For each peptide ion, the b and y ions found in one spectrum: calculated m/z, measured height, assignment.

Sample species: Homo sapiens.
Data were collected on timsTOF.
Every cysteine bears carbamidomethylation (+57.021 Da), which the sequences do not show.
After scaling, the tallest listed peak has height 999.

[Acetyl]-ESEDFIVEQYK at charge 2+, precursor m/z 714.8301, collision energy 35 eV
259.092 452 b2
388.135 585 b3
438.235 295 y3
503.162 500 b4
567.277 523 y4
650.230 504 b5
666.346 999 y5
763.314 580 b6
779.430 861 y6
862.383 400 b7
926.498 347 y7
991.425 342 b8
1041.525 295 y8
1170.568 328 y9
1257.600 290 y10

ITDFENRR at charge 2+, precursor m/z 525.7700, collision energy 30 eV
215.139 739 b2
445.263 319 y3
477.234 260 b4
574.306 367 y4
606.277 254 b5
721.374 715 y5
836.401 757 y6
876.421 207 b7
937.449 999 y7

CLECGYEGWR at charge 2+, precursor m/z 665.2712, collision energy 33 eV
403.165 999 b3
418.220 481 y3
547.262 851 y4
563.195 481 b4
710.326 749 y5
767.347 971 y6
927.378 314 y7
1056.420 389 y8
1169.504 462 y9

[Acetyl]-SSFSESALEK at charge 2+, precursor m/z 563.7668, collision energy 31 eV
364.150 463 b3
389.239 999 y3
451.182 666 b4
460.277 715 y4
547.309 487 y5
676.351 503 y6
763.383 845 y7
851.378 779 b8
910.452 601 y8
997.484 544 y9

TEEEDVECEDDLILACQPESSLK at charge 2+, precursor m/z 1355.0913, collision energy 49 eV
434.261 680 y4
788.415 736 y7
1019.483 999 y9
1132.567 833 y10
1577.616 583 b13

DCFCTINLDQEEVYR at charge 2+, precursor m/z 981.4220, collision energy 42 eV
276.065 403 b2
338.182 216 y2
437.251 511 y3
566.293 522 y4
583.164 375 b4
684.212 999 b5
695.336 216 y5
797.296 511 b6
823.394 500 y6
911.339 369 b7
938.421 454 y7
1051.505 193 y8
1165.548 307 y9
1278.632 568 y10
1379.680 369 y11

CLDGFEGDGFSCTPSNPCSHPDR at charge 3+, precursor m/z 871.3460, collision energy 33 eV
274.122 316 b2
387.199 616 y3
389.149 624 b3
434.690 425 y7++
446.170 500 b4
583.754 999 y10++
593.239 533 b5
611.290 616 y5
634.278 866 y11++
714.293 849 y12++
722.281 558 b6
757.809 658 y13++
779.303 724 b7
868.373 441 y7
894.330 524 b8
917.368 958 y16++
945.878 733 y17++
951.351 400 b9
982.416 475 y8
1010.400 541 y18++
1069.448 358 y9
1083.934 400 y19++
1098.420 658 b10
1112.445 441 y20++
1113.420 400 b20++
1169.958 766 y21++
1185.452 291 b11
1219.460 541 b22++
1267.548 466 y11
1446.530 375 b13
1514.611 325 y13

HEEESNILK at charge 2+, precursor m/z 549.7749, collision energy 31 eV
260.197 617 y2
373.281 343 y3
396.151 242 b3
525.194 890 b4
612.226 999 b5
726.269 375 b6
832.441 289 y7
839.353 273 b7
952.437 343 b8
961.484 859 y8

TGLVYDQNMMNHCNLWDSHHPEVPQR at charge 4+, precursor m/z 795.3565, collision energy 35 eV
272.160 314 b3
371.229 337 b4
499.299 270 y4
500.260 449 y8++
534.292 719 b5
543.776 999 y9++
649.319 337 b6
725.394 724 y6
750.871 701 y12++
862.453 281 y7
956.437 404 y15++
1013.458 225 y16++
1022.461 275 b9
1144.499 634 y18++
1201.520 455 y19++
1227.512 314 b20++

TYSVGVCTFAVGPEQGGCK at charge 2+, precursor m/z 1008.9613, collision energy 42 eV
352.150 657 b3
421.186 421 y4
451.219 460 b4
508.240 270 b5
549.245 589 y5
607.309 483 b6
767.339 174 b7
775.340 320 y7
832.362 999 y8
868.387 466 b8
931.430 483 y9
1002.467 309 y10
1015.455 410 b9
1086.492 185 b10
1149.536 438 y11
1185.561 393 b11
1242.582 399 b12
1250.583 225 y12
1410.614 410 y13
1509.682 270 y14
1566.704 354 y15

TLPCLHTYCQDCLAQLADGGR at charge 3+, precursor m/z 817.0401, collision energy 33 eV
394.206 707 y8++
404.189 999 y4
716.369 583 y7
787.406 760 y8
987.947 760 b16++
1109.490 911 b19++
1117.991 866 y19++
1175.547 256 y11

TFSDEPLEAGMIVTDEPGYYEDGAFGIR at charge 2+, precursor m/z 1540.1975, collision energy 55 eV
345.224 999 y3
492.293 772 y4
563.330 325 y5
580.225 544 b5
620.352 495 y6
677.278 552 b6
735.378 593 y7
919.404 569 b8
1027.484 487 y9
1178.503 195 b11
1291.588 634 b12
1344.622 625 y12
1606.730 641 b15

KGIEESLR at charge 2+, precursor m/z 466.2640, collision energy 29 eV
288.203 135 y2
299.208 140 b3
375.235 120 y3
428.250 65 b4
504.278 402 y4
633.320 300 y5
644.325 78 b6
746.404 559 y6
757.409 47 b7
803.426 999 y7

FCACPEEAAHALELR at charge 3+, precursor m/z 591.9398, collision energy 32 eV
288.203 178 y2
308.106 225 b2
369.716 272 y6++
379.143 387 b3
405.235 212 y7++
417.246 99 y3
530.330 259 y4
569.796 201 y10++
601.367 332 y5
618.323 999 y11++
698.338 123 y12++
733.856 350 y13++
738.426 382 y6
809.463 60 y7
813.872 165 y14++
880.500 110 y8
965.349 149 b8
1009.543 133 y9
1235.638 196 y11